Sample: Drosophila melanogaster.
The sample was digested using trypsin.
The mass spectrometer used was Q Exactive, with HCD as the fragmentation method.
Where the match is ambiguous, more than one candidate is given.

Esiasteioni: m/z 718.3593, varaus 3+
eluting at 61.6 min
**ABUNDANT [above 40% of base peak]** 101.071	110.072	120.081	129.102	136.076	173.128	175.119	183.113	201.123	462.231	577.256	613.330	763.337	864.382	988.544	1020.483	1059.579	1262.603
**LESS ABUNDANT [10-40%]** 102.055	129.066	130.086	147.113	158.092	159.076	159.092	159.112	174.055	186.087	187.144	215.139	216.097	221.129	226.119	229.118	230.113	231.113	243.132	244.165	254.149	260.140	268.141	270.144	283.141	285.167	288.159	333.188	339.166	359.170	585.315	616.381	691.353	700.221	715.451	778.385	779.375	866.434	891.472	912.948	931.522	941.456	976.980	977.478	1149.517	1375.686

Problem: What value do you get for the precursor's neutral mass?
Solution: The value is 2152.056 Da, the product of (m/z − 1.00728) and 3.

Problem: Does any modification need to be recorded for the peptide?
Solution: No, none to report.

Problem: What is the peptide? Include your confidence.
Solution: ISAGPQSHILEGVTWDEASR
Certainty: 99%

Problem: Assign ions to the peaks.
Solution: imm. Q = 101.071 | imm. E = 102.055 | imm. H = 110.072 | AG internal = 129.066 | y1-NH3 = 158.092 | SA internal = 159.076 | imm. W = 159.092 | a2 = 173.128 | y1 = 175.119 | b2-H2O = 183.113 | b2 = 201.123 | LE-CO internal = 215.139 | QS internal = 216.097 | PQ internal = 226.119 | LE internal = 243.132 | a3 = 244.165 | b3-H2O = 254.149 | GPQ internal = 283.141 | y3 = 333.188 | y4 = 462.231 | y5 = 577.256 | y6 = 763.337 | b8 = 778.385 | y7 = 864.382 | b9 = 891.472 | y16 2+ = 912.948 | y17 2+ = 941.456 | y18 2+ = 976.980 | y18 2+ isotope = 977.478 | y9 = 1020.483 | y10 = 1149.517 | y11 = 1262.603 | y12 = 1375.686

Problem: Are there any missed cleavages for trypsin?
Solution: None present.

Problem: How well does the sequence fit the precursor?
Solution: The computed m/z is 718.3589; the error is therefore +0.5 ppm.